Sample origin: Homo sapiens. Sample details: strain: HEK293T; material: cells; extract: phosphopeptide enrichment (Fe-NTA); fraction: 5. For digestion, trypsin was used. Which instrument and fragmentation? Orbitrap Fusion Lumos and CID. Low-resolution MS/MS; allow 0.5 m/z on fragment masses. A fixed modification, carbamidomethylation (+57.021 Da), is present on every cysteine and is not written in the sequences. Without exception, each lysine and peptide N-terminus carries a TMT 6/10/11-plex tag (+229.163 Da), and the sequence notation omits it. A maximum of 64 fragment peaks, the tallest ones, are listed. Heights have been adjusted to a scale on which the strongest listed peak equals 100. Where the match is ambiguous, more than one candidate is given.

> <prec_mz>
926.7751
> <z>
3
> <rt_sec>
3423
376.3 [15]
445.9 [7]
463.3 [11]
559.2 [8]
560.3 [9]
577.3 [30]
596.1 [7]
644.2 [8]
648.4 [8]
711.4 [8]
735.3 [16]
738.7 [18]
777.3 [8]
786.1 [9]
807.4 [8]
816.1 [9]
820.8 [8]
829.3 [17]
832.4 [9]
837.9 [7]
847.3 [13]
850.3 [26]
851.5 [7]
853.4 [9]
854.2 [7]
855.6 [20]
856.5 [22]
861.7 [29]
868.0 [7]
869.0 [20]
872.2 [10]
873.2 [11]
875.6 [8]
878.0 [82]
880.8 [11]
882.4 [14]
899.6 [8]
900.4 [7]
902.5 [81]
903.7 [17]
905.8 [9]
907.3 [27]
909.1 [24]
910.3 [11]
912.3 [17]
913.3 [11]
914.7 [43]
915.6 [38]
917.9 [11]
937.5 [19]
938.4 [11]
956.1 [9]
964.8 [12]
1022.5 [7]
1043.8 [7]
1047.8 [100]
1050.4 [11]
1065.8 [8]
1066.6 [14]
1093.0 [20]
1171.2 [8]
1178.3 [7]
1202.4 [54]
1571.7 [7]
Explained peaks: y1 376.3; y2 463.3; y3-H2O 559.2; y3-NH3 560.3; y3 577.3; b4 644.2; y4 648.4; y5 735.3; b13²⁺ 786.1; b15-H3PO4²⁺ 816.1; b14²⁺ 829.3; y6-H2O 832.4; y6 850.3; y6 isotope 851.5; y7 937.5; y7 isotope 938.4; b17-H2O²⁺ 956.1; b17²⁺ 964.8; b18²⁺ 1022.5; y8 1050.4; b22²⁺ 1202.4
Sequence: TPSESNS[Phospho]PSSSSLSALSDSANSK
Est. probability: 40%
Alternative assignments: TPSES[Phospho]NSPSSSSLSALSDSANSK [15%]; T[Phospho]PSESNSPSSSSLSALSDSANSK [10%]; TPS[Phospho]ESNSPSSSSLSALSDSANSK [5%]
Too few site-determining ions to place the modification firmly.
Precursor neutral mass: 2777.303 Da